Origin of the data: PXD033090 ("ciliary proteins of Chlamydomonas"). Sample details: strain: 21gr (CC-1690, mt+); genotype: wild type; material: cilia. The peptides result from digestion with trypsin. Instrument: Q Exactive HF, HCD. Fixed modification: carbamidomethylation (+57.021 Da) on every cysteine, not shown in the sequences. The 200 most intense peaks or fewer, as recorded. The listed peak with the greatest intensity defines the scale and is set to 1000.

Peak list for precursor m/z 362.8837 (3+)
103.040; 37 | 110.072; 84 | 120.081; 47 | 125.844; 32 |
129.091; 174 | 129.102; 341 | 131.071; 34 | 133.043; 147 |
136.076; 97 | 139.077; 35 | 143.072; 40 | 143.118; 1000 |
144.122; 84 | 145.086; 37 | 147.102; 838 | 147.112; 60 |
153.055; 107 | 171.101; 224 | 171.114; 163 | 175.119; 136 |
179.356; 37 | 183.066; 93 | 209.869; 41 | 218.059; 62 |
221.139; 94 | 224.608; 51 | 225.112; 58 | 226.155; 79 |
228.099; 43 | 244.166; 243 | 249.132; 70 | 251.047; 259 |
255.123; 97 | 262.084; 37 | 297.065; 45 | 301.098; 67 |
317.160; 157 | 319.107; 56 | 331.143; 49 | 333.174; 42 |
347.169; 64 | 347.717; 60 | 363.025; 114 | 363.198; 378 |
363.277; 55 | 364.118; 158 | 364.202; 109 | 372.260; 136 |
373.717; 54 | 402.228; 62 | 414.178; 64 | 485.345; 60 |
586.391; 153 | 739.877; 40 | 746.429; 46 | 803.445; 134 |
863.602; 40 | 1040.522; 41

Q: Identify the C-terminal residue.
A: Residue: lysine (K).

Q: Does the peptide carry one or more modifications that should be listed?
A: Negative.

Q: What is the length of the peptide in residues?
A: Its length is 10 residues.

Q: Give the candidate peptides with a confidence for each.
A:
1. GLLGCTIKPK: 0.99

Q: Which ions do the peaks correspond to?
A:
a2	143.118
y1-H2O	129.102
y2	244.166
b2	171.114
y5	586.391
imm. C(cam)	133.043
y3	372.260
y7	803.445
a2 isotope	144.122
y2-H2O	226.155
internal-GCT-H2O	301.098
y7++	402.228
y1	147.112
y4	485.345
internal-GCT	319.107
y6++	373.717
internal-LGC	331.143
y6	746.429

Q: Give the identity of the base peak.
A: For m/z 143.118, the assignment is a2: the first 2 residues (GL), charge 1+, minus CO.

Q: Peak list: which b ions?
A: b2.

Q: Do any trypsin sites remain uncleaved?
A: None.

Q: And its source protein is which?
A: Ribulose bisphosphate carboxylase large chain (rbcL, P00877), residues 168 to 177.